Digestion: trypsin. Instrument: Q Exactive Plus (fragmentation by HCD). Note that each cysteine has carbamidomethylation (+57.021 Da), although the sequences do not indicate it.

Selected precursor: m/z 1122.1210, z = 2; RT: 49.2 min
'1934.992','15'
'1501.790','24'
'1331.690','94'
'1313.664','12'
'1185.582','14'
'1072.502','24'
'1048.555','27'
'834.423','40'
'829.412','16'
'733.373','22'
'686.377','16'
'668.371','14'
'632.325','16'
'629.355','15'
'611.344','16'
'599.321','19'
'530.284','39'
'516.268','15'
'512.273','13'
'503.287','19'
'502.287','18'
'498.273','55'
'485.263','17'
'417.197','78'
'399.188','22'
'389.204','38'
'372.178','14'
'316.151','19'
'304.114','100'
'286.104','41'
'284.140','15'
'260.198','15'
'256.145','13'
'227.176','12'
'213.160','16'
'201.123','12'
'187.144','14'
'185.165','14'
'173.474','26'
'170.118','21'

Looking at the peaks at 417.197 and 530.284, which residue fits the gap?
A residue mass of 113.084, that of leucine or isoleucine (L/I), matches the observed gap of 113.087.

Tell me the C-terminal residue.
Lysine (K)

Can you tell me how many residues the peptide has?
The peptide is 19 residues long.

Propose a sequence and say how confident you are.
TSDLIVLGLPWK(hib)TTEQDLK (confidence 0.90)

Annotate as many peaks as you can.
185.165 internal-IV-CO, 213.160 internal-IV, 227.176 internal-LI, 256.145 internal-PW-CO, 260.198 y2, 284.140 internal-PW, 286.104 b3-H2O, 304.114 b3, 316.151 internal-SDL, 389.204 a4, 399.188 b4-H2O, 417.197 b4, 498.273 internal-PWK(hib), 502.287 a5, 503.287 y4, 512.273 b5-H2O, 530.284 b5, 599.321 internal-PWK(hib)T, 611.344 b6-H2O, 629.355 b6, 632.325 y5, 733.373 y6, 829.412 internal-PWK(hib)TTE, 834.423 y7, 1048.555 y8, 1313.664 y10-H2O, 1331.690 y10, 1501.790 y12